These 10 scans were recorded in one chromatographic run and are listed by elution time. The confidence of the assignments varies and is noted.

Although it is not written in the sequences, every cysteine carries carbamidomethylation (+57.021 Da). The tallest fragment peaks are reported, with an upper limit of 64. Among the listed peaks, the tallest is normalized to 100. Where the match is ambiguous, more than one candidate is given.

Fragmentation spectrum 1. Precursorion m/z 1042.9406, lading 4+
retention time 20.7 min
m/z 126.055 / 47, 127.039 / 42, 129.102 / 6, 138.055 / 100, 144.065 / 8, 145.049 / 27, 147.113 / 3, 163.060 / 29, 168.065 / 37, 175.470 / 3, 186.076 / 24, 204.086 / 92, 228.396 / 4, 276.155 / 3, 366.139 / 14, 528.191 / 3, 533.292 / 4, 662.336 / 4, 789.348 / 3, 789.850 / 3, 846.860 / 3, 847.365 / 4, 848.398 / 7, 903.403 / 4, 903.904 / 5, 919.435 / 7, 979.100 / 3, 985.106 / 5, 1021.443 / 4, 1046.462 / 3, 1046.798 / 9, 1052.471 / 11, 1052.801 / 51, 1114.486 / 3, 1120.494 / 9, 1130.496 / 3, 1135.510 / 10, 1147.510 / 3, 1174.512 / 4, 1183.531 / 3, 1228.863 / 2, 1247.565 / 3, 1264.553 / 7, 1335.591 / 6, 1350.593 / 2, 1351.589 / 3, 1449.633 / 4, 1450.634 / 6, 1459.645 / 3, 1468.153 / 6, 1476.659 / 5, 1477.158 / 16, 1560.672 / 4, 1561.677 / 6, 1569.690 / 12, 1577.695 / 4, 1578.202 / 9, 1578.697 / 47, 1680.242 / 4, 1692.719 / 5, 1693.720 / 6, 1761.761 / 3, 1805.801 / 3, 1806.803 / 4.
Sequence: ESEN(HexNAc2Hex5)KTEETVIDQNAESEAGEEKEEK
Match probability: 90%
Theoretical neutral mass: 4167.7232 Da
Error: +2.4 ppm
Observed mass: 4167.733 Da
Residues the ladder does not order: E1-V10, S17-E18, G20-E21, K23-E24
Peak assignments:
129.102	y1-H2O
138.055	ox HexNAc fragment
144.065	ox HexNAc fragment
147.113	y1
168.065	ox HexNAc-2H2O
186.076	ox HexNAc-H2O
204.086	ox HexNAc
276.155	y2
366.139	ox HexHexNAc
528.191	ox Hex2HexNAc
533.292	y4
662.336	y5
789.348	y14++
789.850	y14++ iso1
846.860	y15++
847.365	y15++ iso1
848.398	y7
903.403	y16++
903.904	y16++ iso1
919.435	y8
1052.471	Y1+++
1135.510	y10
1147.510	b10
1174.512	y21-NH3++
1264.553	y11
1335.591	y12
1449.633	y13
1450.634	y13 iso1
1476.659	Y0++
1477.158	Y0++ iso1
1560.672	y14-NH3
1561.677	y14-NH3 iso1
1577.695	y14
1578.202	Y1++
1692.719	y15
1693.720	y15 iso1
1805.801	y16
1806.803	y16 iso1

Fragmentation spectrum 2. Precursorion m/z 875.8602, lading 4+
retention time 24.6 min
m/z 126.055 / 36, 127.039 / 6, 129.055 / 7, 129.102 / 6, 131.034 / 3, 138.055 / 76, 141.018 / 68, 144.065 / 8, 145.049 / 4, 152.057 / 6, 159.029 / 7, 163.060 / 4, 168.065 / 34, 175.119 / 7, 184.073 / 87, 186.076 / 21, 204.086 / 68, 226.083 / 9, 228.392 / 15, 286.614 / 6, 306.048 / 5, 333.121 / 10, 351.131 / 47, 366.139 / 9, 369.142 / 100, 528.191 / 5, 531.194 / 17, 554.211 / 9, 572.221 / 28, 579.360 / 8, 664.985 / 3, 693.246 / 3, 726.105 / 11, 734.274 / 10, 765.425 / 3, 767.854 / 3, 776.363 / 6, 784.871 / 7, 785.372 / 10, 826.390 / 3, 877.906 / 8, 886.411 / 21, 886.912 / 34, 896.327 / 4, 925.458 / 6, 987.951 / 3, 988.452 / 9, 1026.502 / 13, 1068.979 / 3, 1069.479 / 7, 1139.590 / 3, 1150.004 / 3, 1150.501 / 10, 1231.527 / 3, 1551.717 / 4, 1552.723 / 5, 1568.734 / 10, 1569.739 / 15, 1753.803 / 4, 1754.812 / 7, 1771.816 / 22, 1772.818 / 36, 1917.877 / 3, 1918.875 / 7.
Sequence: EGEN(HexNAc4Hex6Fuc1)ITCADYIKR with an M+1 precursor
Match probability: 90%
Theoretical neutral mass: 3498.4224 Da
Observed mass: 3499.412 Da (M+1 peak)
Residues the ladder does not order: E1-N4, A8-D9, Y10-K12
Peak assignments:
138.055	ox HexNAc fragment
144.065	ox HexNAc fragment
168.065	ox HexNAc-2H2O
175.119	y1
186.076	ox HexNAc-H2O
204.086	ox HexNAc
333.121	TCA internal
366.139	ox HexHexNAc
528.191	ox Hex2HexNAc
579.360	y4
765.425	y6
784.871	Y0++
785.372	Y0++ iso1
886.411	Y1++
886.912	Y1++ iso1
925.458	y7
987.951	Y2++
988.452	Y2++ iso1
1026.502	y8
1068.979	Y3++
1069.479	Y3++ iso1
1139.590	y9
1150.004	Y4++
1150.501	Y4++ iso1
1568.734	Y0
1569.739	Y0 iso1
1771.816	Y1
1772.818	Y1 iso1
1917.877	Y1+Fuc
1918.875	Y1+Fuc iso1

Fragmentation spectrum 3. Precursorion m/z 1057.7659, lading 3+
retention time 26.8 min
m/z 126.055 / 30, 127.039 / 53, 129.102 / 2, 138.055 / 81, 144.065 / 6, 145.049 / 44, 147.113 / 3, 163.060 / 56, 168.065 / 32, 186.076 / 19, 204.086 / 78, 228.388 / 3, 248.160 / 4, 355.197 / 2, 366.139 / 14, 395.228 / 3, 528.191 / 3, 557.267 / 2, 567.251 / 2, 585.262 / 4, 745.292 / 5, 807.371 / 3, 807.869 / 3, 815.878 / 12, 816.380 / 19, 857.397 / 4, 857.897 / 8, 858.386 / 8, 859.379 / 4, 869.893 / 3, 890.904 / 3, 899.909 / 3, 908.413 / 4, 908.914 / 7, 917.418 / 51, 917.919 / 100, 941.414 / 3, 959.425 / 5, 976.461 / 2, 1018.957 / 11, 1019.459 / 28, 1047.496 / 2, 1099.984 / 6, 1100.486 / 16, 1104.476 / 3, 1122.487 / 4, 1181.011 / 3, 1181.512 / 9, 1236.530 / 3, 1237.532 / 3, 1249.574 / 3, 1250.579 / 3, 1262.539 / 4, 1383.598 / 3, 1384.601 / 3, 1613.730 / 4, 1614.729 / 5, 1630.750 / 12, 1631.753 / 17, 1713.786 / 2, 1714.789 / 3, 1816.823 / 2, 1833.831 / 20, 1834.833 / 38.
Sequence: TSTASHCLTYN(HexNAc2Hex7)FTK
Match probability: 90%
Theoretical neutral mass: 3170.2742 Da
Error: +0.5 ppm
Observed mass: 3170.276 Da
Residues the ladder does not order: T1-H6, L8-T9
Peak assignments:
129.102	y1-H2O
138.055	ox HexNAc fragment
144.065	ox HexNAc fragment
147.113	y1
168.065	ox HexNAc-2H2O
186.076	ox HexNAc-H2O
204.086	ox HexNAc
248.160	y2
366.139	ox HexHexNAc
395.228	y3
528.191	ox Hex2HexNAc
557.267	a6
567.251	b6-H2O
585.262	b6
745.292	b7
815.878	Y0++
816.380	Y0++ iso1
917.418	Y1++
917.919	Y1++ iso1
941.414	b9-H2O
959.425	b9
1018.957	Y2++
1099.984	Y3++
1104.476	b10-H2O
1122.487	b10
1181.011	Y4++
1236.530	b11
1237.532	b11 iso1
1383.598	b12
1384.601	b12 iso1
1630.750	Y0
1631.753	Y0 iso1
1833.831	Y1
1834.833	Y1 iso1

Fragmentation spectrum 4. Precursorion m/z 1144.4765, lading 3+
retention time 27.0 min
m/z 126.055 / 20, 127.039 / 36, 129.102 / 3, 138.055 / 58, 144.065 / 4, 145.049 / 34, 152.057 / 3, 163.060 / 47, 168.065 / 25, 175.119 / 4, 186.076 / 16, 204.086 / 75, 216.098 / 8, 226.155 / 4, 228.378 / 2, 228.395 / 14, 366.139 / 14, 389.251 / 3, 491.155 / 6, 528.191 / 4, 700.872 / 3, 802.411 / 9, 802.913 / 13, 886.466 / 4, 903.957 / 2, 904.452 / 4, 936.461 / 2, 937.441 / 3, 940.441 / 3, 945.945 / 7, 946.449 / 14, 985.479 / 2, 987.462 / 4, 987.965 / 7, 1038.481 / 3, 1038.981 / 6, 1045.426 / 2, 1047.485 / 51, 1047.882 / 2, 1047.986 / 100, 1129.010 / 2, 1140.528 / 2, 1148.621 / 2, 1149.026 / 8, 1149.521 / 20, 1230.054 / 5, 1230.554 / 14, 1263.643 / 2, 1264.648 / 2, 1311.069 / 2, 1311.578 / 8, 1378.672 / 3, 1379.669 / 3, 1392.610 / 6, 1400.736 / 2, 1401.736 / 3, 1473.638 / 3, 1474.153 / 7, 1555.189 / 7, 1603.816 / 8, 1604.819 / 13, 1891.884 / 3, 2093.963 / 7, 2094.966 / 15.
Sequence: SQCDPKDDVLTN(HexNAc2Hex7)ETLR
Match probability: 90%
Theoretical neutral mass: 3430.4074 Da
Error: +0.1 ppm
Observed mass: 3430.408 Da
Residues the ladder does not order: S1-Q2, C3-D4, P5-V9, L10-E13, T14-L15
Peak assignments:
138.055	ox HexNAc fragment
144.065	ox HexNAc fragment
168.065	ox HexNAc-2H2O
175.119	y1
186.076	ox HexNAc-H2O
204.086	ox HexNAc
216.098	b2
366.139	ox HexHexNAc
389.251	y3
491.155	b4
528.191	ox Hex2HexNAc
700.872	y12++
945.945	Y0++
946.449	Y0++ iso1
1045.426	b9
1047.485	Y1++
1047.986	Y1++ iso1
1149.026	Y2++
1149.521	Y2++ iso1
1230.054	Y3++
1230.554	Y3++ iso1
1311.069	Y4++
1400.736	y12
1401.736	y12 iso1
2093.963	Y1
2094.966	Y1 iso1

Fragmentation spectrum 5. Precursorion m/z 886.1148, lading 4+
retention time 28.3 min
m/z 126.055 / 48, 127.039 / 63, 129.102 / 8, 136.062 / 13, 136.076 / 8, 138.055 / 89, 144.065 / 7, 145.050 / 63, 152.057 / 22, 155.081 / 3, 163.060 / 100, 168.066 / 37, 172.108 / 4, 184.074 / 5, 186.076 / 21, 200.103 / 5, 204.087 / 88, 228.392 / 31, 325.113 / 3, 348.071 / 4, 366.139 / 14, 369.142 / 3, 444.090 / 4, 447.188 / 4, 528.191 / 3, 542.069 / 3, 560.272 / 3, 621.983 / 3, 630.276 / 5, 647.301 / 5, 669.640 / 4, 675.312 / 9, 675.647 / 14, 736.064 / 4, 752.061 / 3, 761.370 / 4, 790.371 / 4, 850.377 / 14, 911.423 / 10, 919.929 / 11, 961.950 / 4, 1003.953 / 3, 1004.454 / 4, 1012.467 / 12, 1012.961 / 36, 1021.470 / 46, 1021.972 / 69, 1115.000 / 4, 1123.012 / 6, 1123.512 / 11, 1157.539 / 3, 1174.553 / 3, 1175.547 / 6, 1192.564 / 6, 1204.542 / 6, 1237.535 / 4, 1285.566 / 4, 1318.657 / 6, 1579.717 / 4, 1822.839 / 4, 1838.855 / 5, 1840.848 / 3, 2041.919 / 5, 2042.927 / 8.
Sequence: not identified
Observed mass: 3540.430 Da

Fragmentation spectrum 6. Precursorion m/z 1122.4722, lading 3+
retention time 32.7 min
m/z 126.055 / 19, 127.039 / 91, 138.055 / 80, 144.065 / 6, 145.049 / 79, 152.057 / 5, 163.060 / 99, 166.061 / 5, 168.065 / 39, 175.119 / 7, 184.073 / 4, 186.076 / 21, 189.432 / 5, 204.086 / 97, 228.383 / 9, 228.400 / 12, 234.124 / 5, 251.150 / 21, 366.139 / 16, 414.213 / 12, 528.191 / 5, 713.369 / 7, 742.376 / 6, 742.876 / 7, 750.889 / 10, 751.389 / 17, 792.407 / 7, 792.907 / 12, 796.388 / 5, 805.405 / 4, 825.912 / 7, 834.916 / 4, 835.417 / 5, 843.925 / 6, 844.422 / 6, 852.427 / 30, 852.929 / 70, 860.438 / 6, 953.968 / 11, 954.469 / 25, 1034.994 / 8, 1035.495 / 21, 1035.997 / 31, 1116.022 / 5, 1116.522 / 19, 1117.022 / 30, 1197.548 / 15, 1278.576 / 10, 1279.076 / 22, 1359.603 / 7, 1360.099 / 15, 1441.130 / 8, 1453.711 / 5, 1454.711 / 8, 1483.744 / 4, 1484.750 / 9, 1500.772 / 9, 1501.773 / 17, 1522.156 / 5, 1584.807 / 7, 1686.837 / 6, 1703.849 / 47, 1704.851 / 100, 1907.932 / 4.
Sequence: LHYLN(HexNAc2Hex9)FSHNSIR
Match probability: 90%
Theoretical neutral mass: 3364.3975 Da
Error: -0.8 ppm
Observed mass: 3364.395 Da
Residues the ladder does not order: L1-H2, L4-N5, S7-I11
Peak assignments:
138.055	ox HexNAc fragment
144.065	ox HexNAc fragment
168.065	ox HexNAc-2H2O
175.119	y1
186.076	ox HexNAc-H2O
204.086	ox HexNAc
251.150	b2
366.139	ox HexHexNAc
414.213	b3
528.191	ox Hex2HexNAc
713.369	y6
750.889	Y0++
751.389	Y0++ iso1
852.427	Y1++
860.438	y7
953.968	Y2++
954.469	Y2++ iso1
1034.994	Y3++
1116.022	Y4++
1500.772	Y0
1703.849	Y1

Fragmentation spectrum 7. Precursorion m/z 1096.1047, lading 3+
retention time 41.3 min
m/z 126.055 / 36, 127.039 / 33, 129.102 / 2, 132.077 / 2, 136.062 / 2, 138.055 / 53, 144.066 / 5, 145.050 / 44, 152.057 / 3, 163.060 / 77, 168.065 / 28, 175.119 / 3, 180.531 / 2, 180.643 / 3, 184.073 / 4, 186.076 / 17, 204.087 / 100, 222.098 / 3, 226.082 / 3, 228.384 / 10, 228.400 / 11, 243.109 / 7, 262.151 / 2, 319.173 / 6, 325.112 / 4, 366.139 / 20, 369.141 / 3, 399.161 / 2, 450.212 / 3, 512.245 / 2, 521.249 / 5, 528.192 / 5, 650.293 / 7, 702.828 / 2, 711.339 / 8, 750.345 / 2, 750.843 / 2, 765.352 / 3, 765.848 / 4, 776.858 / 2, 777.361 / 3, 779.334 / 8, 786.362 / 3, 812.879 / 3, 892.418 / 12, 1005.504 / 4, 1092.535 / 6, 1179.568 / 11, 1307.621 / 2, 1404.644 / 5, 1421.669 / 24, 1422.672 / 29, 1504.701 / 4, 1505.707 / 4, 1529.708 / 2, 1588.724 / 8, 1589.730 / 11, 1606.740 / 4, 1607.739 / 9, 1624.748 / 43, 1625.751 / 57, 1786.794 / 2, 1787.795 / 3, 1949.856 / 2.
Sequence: N(HexNAc2Hex9)QSSILEEAMGSR
Match probability: 90%
Theoretical neutral mass: 3285.2958 Da
Error: -1.1 ppm
Observed mass: 3285.292 Da
Residues the ladder does not order: none
Peak assignments:
138.055	ox HexNAc fragment
144.066	ox HexNAc fragment
168.065	ox HexNAc-2H2O
175.119	y1
186.076	ox HexNAc-H2O
204.087	ox HexNAc
226.082	b2-NH3
243.109	b2
262.151	y2
319.173	y3
366.139	ox HexHexNAc
399.161	b4-H2O
450.212	y4
512.245	b5-H2O
521.249	y5
528.192	ox Hex2HexNAc
650.293	y6
711.339	Y0++
779.334	y7
812.879	Y1++
892.418	y8
1005.504	y9
1092.535	y10
1179.568	y11
1307.621	y12
1421.669	Y0
1422.672	Y0 iso1
1624.748	Y1
1625.751	Y1 iso1

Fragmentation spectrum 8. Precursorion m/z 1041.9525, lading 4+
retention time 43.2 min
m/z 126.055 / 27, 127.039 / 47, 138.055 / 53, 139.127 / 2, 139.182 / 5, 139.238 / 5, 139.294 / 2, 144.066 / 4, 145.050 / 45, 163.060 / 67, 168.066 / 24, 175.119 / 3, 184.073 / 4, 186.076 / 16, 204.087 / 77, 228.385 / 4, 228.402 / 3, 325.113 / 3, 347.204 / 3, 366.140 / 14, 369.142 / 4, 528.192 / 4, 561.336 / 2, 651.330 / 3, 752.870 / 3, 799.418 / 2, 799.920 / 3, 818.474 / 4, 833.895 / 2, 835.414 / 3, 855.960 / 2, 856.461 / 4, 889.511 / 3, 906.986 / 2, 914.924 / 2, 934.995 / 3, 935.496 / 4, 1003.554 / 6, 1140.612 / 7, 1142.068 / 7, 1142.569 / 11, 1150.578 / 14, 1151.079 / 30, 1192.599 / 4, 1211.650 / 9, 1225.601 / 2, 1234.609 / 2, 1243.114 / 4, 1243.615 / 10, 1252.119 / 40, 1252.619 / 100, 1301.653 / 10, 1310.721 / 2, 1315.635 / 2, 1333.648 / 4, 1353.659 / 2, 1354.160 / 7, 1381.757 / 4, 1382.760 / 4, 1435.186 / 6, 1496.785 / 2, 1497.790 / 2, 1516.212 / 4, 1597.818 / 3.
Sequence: STEN(HexNAc2Hex9)GTLTDAVAHNAGSLTITAR
Match probability: 90%
Theoretical neutral mass: 4163.7746 Da
Error: +1.5 ppm
Observed mass: 4163.781 Da
Residues the ladder does not order: S1-N4, G5-T6, G16-L18, T19-I20, T21-A22
Peak assignments:
138.055	ox HexNAc fragment
144.066	ox HexNAc fragment
168.066	ox HexNAc-2H2O
175.119	y1
186.076	ox HexNAc-H2O
204.087	ox HexNAc
347.204	y3
366.140	ox HexHexNAc
528.192	ox Hex2HexNAc
561.336	y5
799.418	y16++
799.920	y16++ iso1
818.474	y8
855.960	y17++
856.461	y17++ iso1
889.511	y9
934.995	y19++
935.496	y19++ iso1
1003.554	y10
1140.612	y11
1150.578	Y0++
1151.079	Y0++ iso1
1211.650	y12
1252.119	Y1++
1252.619	Y1++ iso1
1310.721	y13
1353.659	Y2++
1381.757	y14
1382.760	y14 iso1
1496.785	y15
1497.790	y15 iso1
1597.818	y16

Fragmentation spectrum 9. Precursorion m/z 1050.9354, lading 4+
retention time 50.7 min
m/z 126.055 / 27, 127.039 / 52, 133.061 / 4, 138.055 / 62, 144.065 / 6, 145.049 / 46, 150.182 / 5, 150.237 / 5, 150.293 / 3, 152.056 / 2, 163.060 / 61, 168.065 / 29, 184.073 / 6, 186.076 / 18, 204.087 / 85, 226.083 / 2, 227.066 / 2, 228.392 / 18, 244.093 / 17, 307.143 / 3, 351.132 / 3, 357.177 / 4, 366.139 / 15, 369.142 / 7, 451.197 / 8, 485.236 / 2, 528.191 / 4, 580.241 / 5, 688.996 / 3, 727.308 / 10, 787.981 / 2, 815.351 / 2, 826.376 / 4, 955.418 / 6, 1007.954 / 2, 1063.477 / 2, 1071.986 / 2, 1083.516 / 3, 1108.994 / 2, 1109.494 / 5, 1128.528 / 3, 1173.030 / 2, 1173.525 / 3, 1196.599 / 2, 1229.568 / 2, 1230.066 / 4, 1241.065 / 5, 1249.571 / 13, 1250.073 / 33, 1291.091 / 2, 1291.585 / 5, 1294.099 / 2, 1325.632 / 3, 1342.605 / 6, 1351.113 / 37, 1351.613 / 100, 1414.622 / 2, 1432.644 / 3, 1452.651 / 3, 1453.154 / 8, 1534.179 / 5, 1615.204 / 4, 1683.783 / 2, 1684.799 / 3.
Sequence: DQLQSN(HexNAc2Hex8)ETQEELKEVFEGSCK
Match probability: 90%
Theoretical neutral mass: 4199.7092 Da
Error: +0.8 ppm
Observed mass: 4199.712 Da
Residues the ladder does not order: D1-Q2, S5-E7, T8-E10, G18-S19, C20-K21
Peak assignments:
138.055	ox HexNAc fragment
144.065	ox HexNAc fragment
168.065	ox HexNAc-2H2O
186.076	ox HexNAc-H2O
204.087	ox HexNAc
226.083	b2-H2O
227.066	b2-NH3
244.093	b2
307.143	y2
357.177	b3
366.139	ox HexHexNAc
451.197	y4
485.236	b4
528.191	ox Hex2HexNAc
580.241	y5
727.308	y6
815.351	b7
826.376	y7
955.418	y8
1083.516	y9
1196.599	y10
1249.571	Y0++
1250.073	Y0++ iso1
1325.632	y11
1351.113	Y1++
1351.613	Y1++ iso1
1452.651	Y2++
1453.154	Y2++ iso1
1683.783	y14
1684.799	y14 iso1

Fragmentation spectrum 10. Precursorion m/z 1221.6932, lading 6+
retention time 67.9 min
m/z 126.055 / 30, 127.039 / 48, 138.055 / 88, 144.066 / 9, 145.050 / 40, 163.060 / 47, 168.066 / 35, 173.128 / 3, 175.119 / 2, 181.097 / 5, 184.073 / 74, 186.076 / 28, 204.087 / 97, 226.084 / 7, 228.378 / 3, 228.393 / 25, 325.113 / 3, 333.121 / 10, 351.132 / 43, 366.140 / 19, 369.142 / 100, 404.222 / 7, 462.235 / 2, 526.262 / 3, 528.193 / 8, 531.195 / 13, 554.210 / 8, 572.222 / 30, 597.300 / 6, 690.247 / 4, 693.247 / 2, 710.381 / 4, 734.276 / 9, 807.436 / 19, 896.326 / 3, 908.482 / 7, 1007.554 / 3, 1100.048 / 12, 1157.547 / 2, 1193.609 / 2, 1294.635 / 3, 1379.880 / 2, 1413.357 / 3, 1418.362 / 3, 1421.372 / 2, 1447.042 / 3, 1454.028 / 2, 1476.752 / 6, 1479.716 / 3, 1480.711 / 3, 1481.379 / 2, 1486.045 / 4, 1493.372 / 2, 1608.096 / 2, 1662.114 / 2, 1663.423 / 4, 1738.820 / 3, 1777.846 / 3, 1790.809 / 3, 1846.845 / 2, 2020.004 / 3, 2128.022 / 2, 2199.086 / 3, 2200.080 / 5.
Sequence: unknown
Observed mass: 7324.116 Da

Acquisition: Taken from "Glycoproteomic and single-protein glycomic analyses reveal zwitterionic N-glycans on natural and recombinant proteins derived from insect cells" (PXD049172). The study covers Spodoptera frugiperda and Trichoplusia ni. Qualitative glycoproteomic survey of the native N-glycoproteome of insect cell lines used for recombinant protein production, looking for non-human glycan features such as phosphorylcholine and glucuronic acid. Whole-cell tryptic digests were enriched for glycopeptides by ion-pairing HILIC, and individual fractions were analysed by LC-MS/MS. These runs are fractions of a single pooled Sf9 sample. Protease for the digest: trypsin. Instrument: Orbitrap Exploris 480.